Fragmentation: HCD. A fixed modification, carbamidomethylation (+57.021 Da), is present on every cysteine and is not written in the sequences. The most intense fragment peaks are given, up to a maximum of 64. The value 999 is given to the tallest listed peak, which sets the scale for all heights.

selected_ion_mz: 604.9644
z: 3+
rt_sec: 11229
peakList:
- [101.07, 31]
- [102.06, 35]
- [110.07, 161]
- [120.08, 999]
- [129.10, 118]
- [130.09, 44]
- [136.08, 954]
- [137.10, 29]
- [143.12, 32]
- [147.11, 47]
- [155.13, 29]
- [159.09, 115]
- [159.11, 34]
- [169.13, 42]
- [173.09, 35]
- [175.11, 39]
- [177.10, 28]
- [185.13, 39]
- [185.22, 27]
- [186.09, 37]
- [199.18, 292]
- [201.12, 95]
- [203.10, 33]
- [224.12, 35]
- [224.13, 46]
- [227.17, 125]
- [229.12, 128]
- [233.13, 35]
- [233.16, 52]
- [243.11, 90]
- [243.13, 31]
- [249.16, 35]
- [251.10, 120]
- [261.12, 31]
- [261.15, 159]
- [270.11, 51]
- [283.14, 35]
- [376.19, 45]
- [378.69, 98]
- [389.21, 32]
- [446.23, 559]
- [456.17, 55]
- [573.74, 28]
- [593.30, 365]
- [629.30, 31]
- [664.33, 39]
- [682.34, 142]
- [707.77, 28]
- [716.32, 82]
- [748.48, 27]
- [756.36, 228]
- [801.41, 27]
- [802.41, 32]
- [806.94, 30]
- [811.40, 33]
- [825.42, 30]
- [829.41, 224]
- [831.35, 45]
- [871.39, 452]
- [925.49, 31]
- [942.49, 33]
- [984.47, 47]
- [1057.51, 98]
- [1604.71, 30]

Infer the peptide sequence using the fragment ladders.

The precursor appears at m/z 604.9644 with charge 3+; its neutral mass is 1811.871 Da.

Reading the y ions from the C-terminus, with water plus a proton (19.018) as the start:
y1 147.11: +128.09 = K
y2 261.15: +114.04 = N
y3 389.21: +128.06 = Q
y4 446.23: +57.02 = G
y5 593.30: +147.07 = F
y6 756.36: +163.06 = Y
y7 871.39: +115.03 = D
y8 984.47: +113.08 = L/I
Difference between MH+ and the last y ion: 828.41 = a gap (residues unknown)

Reading the b ions from the N-terminus, with a proton (1.007) as the start:
b2 227.17: +226.16 = maybe L/I + L/I
b 682.34: +455.17 = a gap (residues unknown)
b 829.41: +147.07 = F
b 942.49: +113.08 = L/I
b 1057.51: +115.02 = D

These steps get as far as {226.16}{455.17}FLDYFGQNK, leaving the gaps open. Each L may be isoleucine.

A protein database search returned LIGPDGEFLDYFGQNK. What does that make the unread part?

226.16 = LI (calculated 226.168)
455.17 = GPDGE (calculated 455.165)
Peptide mass: 1811.873 Da (calculated).

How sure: 0.99
Explained peaks: 101.07 is imm(Q) | 102.06 is imm(E) | 120.08 is imm(F) | 129.10 is y1-18 | 130.09 is y1-17 | 136.08 is imm(Y) | 147.11 is y1 | 186.09 is int. GQ | 199.18 is a2 | 201.12 is int. LD-28 | 227.17 is b2 | 229.12 is int. LD | 243.11 is int. QN | 261.15 is y2 | 270.11 is int. GPD | 376.19 is int. FLD | 378.69 is y6(2+) | 389.21 is y3 | 446.23 is y4 | 593.30 is y5 | 664.33 is b7-18 | 682.34 is b7 | 756.36 is y6 | 801.41 is a8 | 811.40 is b8-18 | 829.41 is b8 | 871.39 is y7 | 942.49 is b9 | 984.47 is y8 | 1057.51 is b10